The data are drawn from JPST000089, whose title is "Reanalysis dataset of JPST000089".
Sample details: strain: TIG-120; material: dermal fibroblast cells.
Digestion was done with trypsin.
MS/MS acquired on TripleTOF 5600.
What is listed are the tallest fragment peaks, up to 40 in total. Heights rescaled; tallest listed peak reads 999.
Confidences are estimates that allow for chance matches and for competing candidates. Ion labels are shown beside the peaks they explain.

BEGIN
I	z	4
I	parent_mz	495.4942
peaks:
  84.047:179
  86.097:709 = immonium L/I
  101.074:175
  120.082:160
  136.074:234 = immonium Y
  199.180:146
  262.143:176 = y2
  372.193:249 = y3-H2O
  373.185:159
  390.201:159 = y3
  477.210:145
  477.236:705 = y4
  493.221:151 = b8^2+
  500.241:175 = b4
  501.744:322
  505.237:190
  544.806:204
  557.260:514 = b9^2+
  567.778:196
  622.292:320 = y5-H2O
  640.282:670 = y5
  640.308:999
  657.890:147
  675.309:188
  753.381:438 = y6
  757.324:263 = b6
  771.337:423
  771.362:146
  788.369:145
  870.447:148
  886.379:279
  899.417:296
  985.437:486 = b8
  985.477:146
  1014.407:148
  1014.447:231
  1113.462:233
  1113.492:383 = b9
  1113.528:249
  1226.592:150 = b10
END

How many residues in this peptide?
The peptide has 16 residues.

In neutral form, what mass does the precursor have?
A neutral mass of 1977.948 Da follows from (m/z − 1.00728) × 4.

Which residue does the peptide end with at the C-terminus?
Lysine, i.e. K.

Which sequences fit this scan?
1. VDERPC(+57.02)IDQLLYSQDK | 0.99

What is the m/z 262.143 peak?
m/z: 262.143 | Ion: y2 | Description: the last 2 residues (DK), charge 1+

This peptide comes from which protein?
GDP-fucose protein O-fucosyltransferase 2 (POFUT2, Q9Y2G5), residues 156 to 171.

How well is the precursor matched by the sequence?
Error in ppm: +0.6 (calculated m/z 495.4939).